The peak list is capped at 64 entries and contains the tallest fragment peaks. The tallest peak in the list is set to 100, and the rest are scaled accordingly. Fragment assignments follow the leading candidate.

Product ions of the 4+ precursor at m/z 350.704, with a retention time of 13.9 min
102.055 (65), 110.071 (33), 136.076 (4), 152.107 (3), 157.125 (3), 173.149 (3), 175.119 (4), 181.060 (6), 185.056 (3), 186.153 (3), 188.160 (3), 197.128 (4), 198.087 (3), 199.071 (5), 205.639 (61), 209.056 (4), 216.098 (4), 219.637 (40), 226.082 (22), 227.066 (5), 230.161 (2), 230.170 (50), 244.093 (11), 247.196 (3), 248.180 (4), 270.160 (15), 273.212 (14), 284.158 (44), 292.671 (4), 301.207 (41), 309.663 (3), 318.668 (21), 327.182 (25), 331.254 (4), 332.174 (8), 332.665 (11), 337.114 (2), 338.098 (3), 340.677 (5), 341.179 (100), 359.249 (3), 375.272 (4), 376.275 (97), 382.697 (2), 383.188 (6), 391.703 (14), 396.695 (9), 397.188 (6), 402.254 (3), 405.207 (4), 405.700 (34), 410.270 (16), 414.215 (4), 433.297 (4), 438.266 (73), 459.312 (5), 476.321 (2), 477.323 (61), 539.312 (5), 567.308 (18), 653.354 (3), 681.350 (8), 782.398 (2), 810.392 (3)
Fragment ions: y1 376.275, y2 477.323, b1 301.207, b2 438.266, b2^2+ 219.637, b3 567.308, b3^2+ 284.158, b4 681.350, b4^2+ 341.179, b5 810.392, b5^2+ 405.700, y1-NH3 359.249, y2-H2O 459.312, y2-H2O^2+ 230.161, b4-H2O^2+ 332.174, b4-NH3^2+ 332.665, b5-H2O^2+ 396.695, b5-NH3^2+ 397.188, a1 273.212, a2 410.270, a3 539.312, a4 653.354, a5 782.398, internal EN-CO 216.098, internal EN-H2O 226.082, internal EN 244.093, Imm-E 102.055, Imm-H 110.071, intact tag 230.170
Top hit: (+229.16)-AHENEITK(+229.16) [99%]
Modifications: a TMT 6/10/11-plex tag on the N-terminus and a TMT 6/10/11-plex tag on K8 | Formula: C55[13C]8H104N14[15N]2O19 | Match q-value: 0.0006 | Neutral mass: 1398.787 Da | Stretches of unproven order: none

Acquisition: Source organism: Homo sapiens. Cross-sectional case-control study comparing the corneal stroma proteome of eyes with low versus high myopia, using lenticules removed during small incision lenticule extraction surgery. Nine eyes per group were pooled into three mixtures per group, labelled with TMT and analysed together in one multiplex split into fractions; key proteins were validated by PRM. The proteins had been digested by trypsin. Data were collected with HCD fragmentation on Q Exactive.